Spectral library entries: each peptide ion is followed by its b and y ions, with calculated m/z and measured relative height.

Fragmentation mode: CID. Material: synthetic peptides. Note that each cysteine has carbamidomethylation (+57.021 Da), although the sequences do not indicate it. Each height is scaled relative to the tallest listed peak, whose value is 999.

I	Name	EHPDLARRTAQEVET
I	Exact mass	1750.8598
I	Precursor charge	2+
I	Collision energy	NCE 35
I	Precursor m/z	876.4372
      m/z      Int. annotation
  249.108        18        y2
  267.109        15        b2
  348.177         1        y3
  364.162         2        b3
  410.209         1    b7(2+)
  467.235         1    y8(2+)
  477.219         2        y4
  479.188        35        b4
  488.260         4    b8(2+)
  538.783         5    b9(2+)
  545.286         1    y9(2+)
  574.302        23   b10(2+)
  580.805         4   y10(2+)
  592.273         5        b5
  605.278         4        y5
  637.347       301   y11(2+)
  638.331       147   b11(2+)
  663.310        18        b6
  676.315        11        y6
  694.860        77   y12(2+)
  702.853       107   b12(2+)
  743.386       134   y13(2+)
  752.387        93   b13(2+)
  777.362        12        y7
  811.916       999   y14(2+)
  816.908       401   b14(2+)
  819.411        22        b7
  933.464        50        y8
  975.512        16        b8
 1076.560         2        b9
 1089.565         5        y9
 1147.597         3       b10
 1160.602         8       y10
 1273.686       112       y11
 1275.655         5       b11
 1388.713         8       y12
 1404.698         1       b12
 1485.766         6       y13
 1503.766         1       b13

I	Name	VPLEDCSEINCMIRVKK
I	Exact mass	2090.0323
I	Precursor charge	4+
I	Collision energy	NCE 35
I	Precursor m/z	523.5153
      m/z      Int. annotation
  147.113         1        y1
  177.464         1    y4(3+)
  197.128        13        b2
  215.159         9    y5(3+)
  258.839         2    y6(3+)
  265.692         5    y4(2+)
  275.208        29        y2
  310.213        11        b3
  312.182        14    y7(3+)
  322.234        12    y5(2+)
  350.197        39    y8(3+)
  374.276         7        y3
  387.891       327    y9(3+)
  430.906        37   y10(3+)
  439.255        32        b4
  459.916       147   y11(3+)
  467.770       206    y7(2+)
  513.260        34   y12(3+)
  530.377        28        y4
  551.602        11   y13(3+)
  554.282        62        b5
  581.333       999    y9(2+)
  594.616        12   y14(3+)
  632.311        96   y15(3+)
  643.461        28        y5
  645.855       639   y10(2+)
  664.662       179   y16(3+)
  689.371       280   y11(2+)
  714.313       273        b6
  774.502        46        y6
  801.345       115        b7
  826.899         4   y13(2+)
  859.389         6   b14(2+)
  891.421         1   y14(2+)
  930.387       297        b8
  934.532         8        y7
  996.489         1   y16(2+)
 1043.471        12        b9
 1048.575         1        y8
 1157.514         1       b10
 1317.545         1       b11
 1448.585         1       b12

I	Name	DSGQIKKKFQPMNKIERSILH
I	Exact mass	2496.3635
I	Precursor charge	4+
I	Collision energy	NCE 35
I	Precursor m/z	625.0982
      m/z      Int. annotation
  203.066        17        b2
  209.131         3    y5(3+)
  235.142        37    y4(2+)
  252.145         1    y6(3+)
  253.145         5    b7(3+)
  260.088         4        b3
  269.161        18        y2
  313.193        11    y5(2+)
  315.166         3    b6(2+)
  332.538         2    y8(3+)
  370.552        16    y9(3+)
  377.714         3    y6(2+)
  379.214         6    b7(2+)
  382.245         8        y3
  387.552         7   b10(3+)
  388.146        34        b4
  414.233         2   y10(3+)
  419.903         1   b11(3+)
  434.256       107    y7(2+)
  443.261        36    b8(2+)
  446.583        35   y11(3+)
  463.583        30   b12(3+)
  469.277        15        y4
  489.270        10   y12(3+)
  498.303        36    y8(2+)
  501.230        52        b5
  501.598        52   b13(3+)
  516.795        46    b9(2+)
  538.292        29   y13(3+)
  555.325        62    y9(2+)
  580.825       408   b10(2+)
  580.991       408   y14(3+)
  581.991        78   b15(3+)
  629.325         5        b6
  629.351         5   b11(2+)
  666.387       113   y16(3+)
  669.372       395   y11(2+)
  677.039        32   b17(3+)
  694.871        60   b12(2+)
  704.082       174   y17(3+)
  733.401        50   y12(2+)
  743.744       270   b19(3+)
  746.768        22   y18(3+)
  751.893        58   b13(2+)
  754.421        57        y6
  757.420        83        b7
  765.775       158   y19(3+)
  781.439       999   b20(3+)
  794.786        28   y20(3+)
  806.935        74   y13(2+)
  867.505        47        y7
  870.983        30   y14(2+)
  872.482        10   b15(2+)
  885.515        34        b8
  935.030        22   y15(2+)
  937.004        14   b16(2+)
  995.600        10        y8
 1032.584        28        b9
 1055.620         4   y17(2+)
 1058.570         6   b18(2+)
 1109.643         8        y9
 1115.112        22   b19(2+)
 1119.649         3   y18(2+)
 1160.642        14       b10
 1171.654         1   b20(2+)
 1191.676         1   y20(2+)
 1337.736         6       y11
 1388.735         1       b12

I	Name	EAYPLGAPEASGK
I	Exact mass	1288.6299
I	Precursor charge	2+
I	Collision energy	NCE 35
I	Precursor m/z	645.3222
      m/z      Int. annotation
  201.087        24        b2
  204.134         6        y2
  291.166        17        y3
  330.172         1    y7(2+)
  358.682         1    y8(2+)
  362.203        13        y4
  364.150       135        b3
  415.224         7    y9(2+)
  461.203         7        b4
  463.751       677   y10(2+)
  491.246         3        y5
  545.282       317   y11(2+)
  574.287        47        b5
  580.801         6   y12(2+)
  588.299       397        y6
  631.309        37        b6
  659.336        83        y7
  702.346        82        b7
  716.357       405        y8
  799.398         2        b8
  829.441        49        y9
  926.494       999       y10
  928.441        22        b9
  999.478        11       b10
 1086.510        12       b11
 1089.557        25       y11
 1143.532         3       b12
 1160.595         1       y12

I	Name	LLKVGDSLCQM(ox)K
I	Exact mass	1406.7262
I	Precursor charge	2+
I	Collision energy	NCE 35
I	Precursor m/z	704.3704
      m/z      Int. annotation
  227.175        19        b2
  294.148        29        y2
  355.270       110        b3
  357.213         3    b7(2+)
  422.207        22        y3
  449.194         2    y7(2+)
  454.339       483        b4
  493.771         4    b9(2+)
  511.360        66        b5
  527.239        16    y9(2+)
  582.237       174        y4
  591.286       999   y10(2+)
  626.387       463        b6
  631.318        34   b11(2+)
  647.828       173   y11(2+)
  695.321       327        y5
  713.419        21        b7
  782.354       646        y6
  826.503        77        b8
  897.380       133        y7
  954.402       937        y8
  986.534        54        b9
 1053.470       671        y9
 1114.593        43       b10
 1181.565       101       y10
 1261.628        37       b11
 1294.649         1       y11

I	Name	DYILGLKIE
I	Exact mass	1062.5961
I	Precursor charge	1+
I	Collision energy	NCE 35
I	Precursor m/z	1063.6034
      m/z      Int. annotation
  389.239        70        y3
  392.182        49        b3
  502.324        28        y4
  505.266        22        b4
  559.345        75        y5
  562.287       237        b5
  672.429       106        y6
  675.371       388        b6
  785.513        76        y7
  803.466        83        b7
  916.550       999        b8
  948.576       170        y8

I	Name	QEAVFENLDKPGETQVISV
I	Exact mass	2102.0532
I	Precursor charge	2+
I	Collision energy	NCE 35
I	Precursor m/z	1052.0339
      m/z      Int. annotation
  318.202        10        y3
  329.146        57        b3
  417.271        13        y4
  428.214        60        b4
  529.298        20   y10(2+)
  545.329        24        y5
  575.282        51        b5
  636.317         4   b11(2+)
  643.354         9   y12(2+)
  646.377        44        y6
  700.375         9   y13(2+)
  704.325        83        b6
  729.349        40   b13(2+)
  775.420        10        y7
  779.873        41   b14(2+)
  818.368        69        b7
  832.441        25        y8
  838.430        37   y15(2+)
  843.902        79   b15(2+)
  887.965        17   y16(2+)
  893.436       605   b16(2+)
  923.483        47   y17(2+)
  929.494       999        y9
  931.452       282        b8
  949.978       586   b17(2+)
  993.494       248   b18(2+)
 1057.589        52       y10
 1172.616       230       y11
 1174.574       607       b10
 1271.627        17       b11
 1285.700        85       y12
 1328.648        18       b12
 1399.743       143       y13
 1457.691       151       b13
 1528.785        81       y14
 1558.738        73       b14
 1675.854       118       y15
 1686.797        48       b15
 1774.922        27       y16
 1785.865        31       b16
 1845.959        22       y17
 1898.949         3       b17
 1975.002         1       y18
 1985.981         1       b18

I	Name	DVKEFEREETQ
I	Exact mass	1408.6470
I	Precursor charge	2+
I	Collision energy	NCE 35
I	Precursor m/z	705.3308
      m/z      Int. annotation
  215.103         6        b2
  248.124        74        y2
  310.158         1    b5(2+)
  343.198        25        b3
  374.679         1    b6(2+)
  377.167        10        y3
  396.180         3    y6(2+)
  452.730        11    b7(2+)
  472.240       116        b4
  506.209        13        y4
  517.251        20    b8(2+)
  534.236        30    y8(2+)
  581.772        71    b9(2+)
  598.283       734    y9(2+)
  619.309        61        b5
  632.296       241   b10(2+)
  647.817       999   y10(2+)
  662.310       180        y5
  748.351        47        b6
  791.353       129        y6
  904.452        54        b7
  938.421       464        y7
 1033.495        65        b8
 1067.464       445        y8
 1162.537       184        b9
 1195.559        39        y9
 1263.585        89       b10

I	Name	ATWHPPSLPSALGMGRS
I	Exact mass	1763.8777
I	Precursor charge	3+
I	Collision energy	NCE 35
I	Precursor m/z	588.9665
      m/z      Int. annotation
  173.092         2        b2
  254.121        10    y5(2+)
  262.151        17        y2
  297.145         4    b5(2+)
  310.663        50    y6(2+)
  319.172       140        y3
  346.181        15    y7(2+)
  359.171        12        b3
  389.188        20    b7(2+)
  438.224       491    y9(2+)
  445.730        64    b8(2+)
  450.213       189        y4
  494.256        57    b9(2+)
  494.766        57   y10(2+)
  496.230        54        b4
  507.234       999        y5
  537.772        66   b10(2+)
  538.282        75   y11(2+)
  573.291       398   b11(2+)
  593.283         1        b5
  620.318       444        y6
  629.833       553   b12(2+)
  635.335        36   y13(2+)
  658.343       339   b13(2+)
  690.336        10        b6
  691.356        50        y7
  703.864        20   y14(2+)
  723.864       246   b14(2+)
  752.374        60   b15(2+)
  777.368        29        b7
  778.388        57        y8
  796.904        31   y15(2+)
  830.425       222   b16(2+)
  847.428         9   y16(2+)
  875.440        52        y9
  890.452       311        b8
  987.505         1        b9
  988.524         3       y10
 1074.537         9       b10
 1075.556         9       y11
 1145.574        39       b11
 1172.609         1       y12
 1258.658         2       b12
 1315.679         2       b13

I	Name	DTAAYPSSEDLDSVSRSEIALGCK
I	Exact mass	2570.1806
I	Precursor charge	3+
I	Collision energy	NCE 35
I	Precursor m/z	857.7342
      m/z      Int. annotation
  288.119        18        b3
  307.143         1        y2
  331.189         2    y6(2+)
  359.156        31        b4
  364.165         2        y3
  439.226         3    y8(2+)
  477.249         9        y4
  517.277         3    y9(2+)
  522.219        75        b5
  548.286         1        y5
  560.793         4   y10(2+)
  610.327         2   y11(2+)
  619.272         4        b6
  653.843         5   y12(2+)
  661.370         4        y6
  706.304         4        b7
  711.356         9   y13(2+)
  767.898        10   y14(2+)
  790.413        12        y7
  793.336        17        b8
  825.412        73   y15(2+)
  847.879         9   b16(2+)
  877.445         7        y8
  889.933         5   y16(2+)
  891.395         2   b17(2+)
  922.379         8        b9
  955.916         1   b18(2+)
  976.965        27   y18(2+)
 1012.458         8   b19(2+)
 1025.491       999   y19(2+)
 1033.546         8        y9
 1037.406         5       b10
 1047.977        19   b20(2+)
 1107.023       321   y20(2+)
 1120.578         2       y10
 1142.542       125   y21(2+)
 1150.490         7       b11
 1178.060        55   y22(2+)
 1213.045        12   b23(2+)
 1219.646         5       y11
 1228.584         3   y23(2+)
 1265.517         3       b12
 1306.678         3       y12
 1352.549         3       b13
 1421.705         1       y13
 1451.617         2       b14
 1534.789         1       y14
 1694.750         1       b16

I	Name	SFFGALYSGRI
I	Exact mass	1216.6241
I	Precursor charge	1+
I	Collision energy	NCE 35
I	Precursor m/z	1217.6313
      m/z      Int. annotation
  345.224         4        y3
  432.257        32        y4
  439.198        10        b4
  510.235        81        b5
  595.320       112        y5
  623.319       125        b6
  708.404        46        y6
  779.441        51        y7
  786.382       119        b7
  836.462       136        y8
  873.414        36        b8
  930.436        14        b9
  983.531       116        y9
 1086.537       999       b10
 1130.599        38       y10

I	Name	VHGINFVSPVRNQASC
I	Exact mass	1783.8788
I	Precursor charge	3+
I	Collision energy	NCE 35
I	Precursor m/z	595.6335
      m/z      Int. annotation
  179.048        97        y1
  204.124         1    b4(2+)
  237.135        44        b2
  261.145         1    b5(2+)
  266.081       267        y2
  294.156         5        b3
  334.679        27    b6(2+)
  337.118        58        y3
  368.164        10    y6(2+)
  384.214       195    b7(2+)
  407.240         9        b4
  417.698         2    y7(2+)
  427.730       354    b8(2+)
  465.176        16        y4
  466.224       770    y8(2+)
  476.256        22    b9(2+)
  509.740       656    y9(2+)
  521.283        20        b5
  525.790        47   b10(2+)
  559.275        33   y10(2+)
  579.219        86        y5
  603.841       183   b11(2+)
  632.809        10   y11(2+)
  660.862        35   b12(2+)
  668.352       284        b6
  689.830         4   y12(2+)
  724.891       219   b13(2+)
  735.320        67        y6
  746.372        10   y13(2+)
  760.410       999   b14(2+)
  767.420       373        b7
  774.883        29   y14(2+)
  803.926       859   b15(2+)
  834.389        21        y7
  843.412         1   y15(2+)
  854.452       303        b8
  931.441       295        y8
  951.505         2        b9
 1018.473       313        y9
 1050.573        11       b10
 1117.542         1       y10
 1206.674         1       b11
 1320.717         1       b12

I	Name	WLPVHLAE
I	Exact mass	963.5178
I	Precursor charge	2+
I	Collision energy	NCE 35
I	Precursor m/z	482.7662
      m/z      Int. annotation
  148.060        16        y1
  219.098         9        y2
  300.171       368        b2
  317.179         1    b5(2+)
  332.182         5        y3
  333.184        42    y6(2+)
  373.721         2    b6(2+)
  389.727         1    y7(2+)
  397.223         5        b3
  409.240        37    b7(2+)
  469.241        11        y4
  496.292         6        b4
  568.309         8        y5
  633.351         8        b5
  665.362       999        y6
  746.435        10        b6
  778.446        10        y7
  817.472        67        b7

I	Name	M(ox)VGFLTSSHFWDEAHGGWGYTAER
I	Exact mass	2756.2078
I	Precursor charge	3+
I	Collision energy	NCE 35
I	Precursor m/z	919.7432
      m/z      Int. annotation
  304.133        68        b3
  304.162        68        y2
  320.158        19    y5(2+)
  375.199         8        y3
  451.201        65        b4
  470.220        22    y8(2+)
  476.246        33        y4
  562.266        35   b10(2+)
  564.285        70        b5
  567.260       137   y10(2+)
  602.778        98   y11(2+)
  639.310        42        y5
  655.305        52   b11(2+)
  665.333        60        b6
  667.300       262   y12(2+)
  696.331       135        y6
  752.365        24        b7
  777.340        30   b13(2+)
  812.859       238   b14(2+)
  817.853       115   y14(2+)
  839.397        81        b8
  881.388       147   b15(2+)
  882.410       158        y7
  938.410        85   b17(2+)
  939.432       151        y8
  959.916       100   y16(2+)
  976.456        79        b9
  996.453       378        y9
 1003.432       212   y17(2+)
 1031.449        52   b18(2+)
 1046.948       443   y18(2+)
 1059.960        58   b19(2+)
 1097.472       999   y19(2+)
 1123.524        32       b10
 1133.512       208       y10
 1141.492        84   b20(2+)
 1154.014       825   y20(2+)
 1192.016        31   b21(2+)
 1204.549        34       y11
 1256.059       941   y22(2+)
 1292.055        47   b23(2+)
 1305.594        64   y23(2+)
 1309.603        32       b11
 1333.592        83       y12
 1424.630       135       b12
 1448.619        32       y13
 1553.673        35       b13
 1624.710        64       b14
 1634.698        41       y14
 1761.769         5       b15
 1781.767        17       y15
 1875.812         3       b17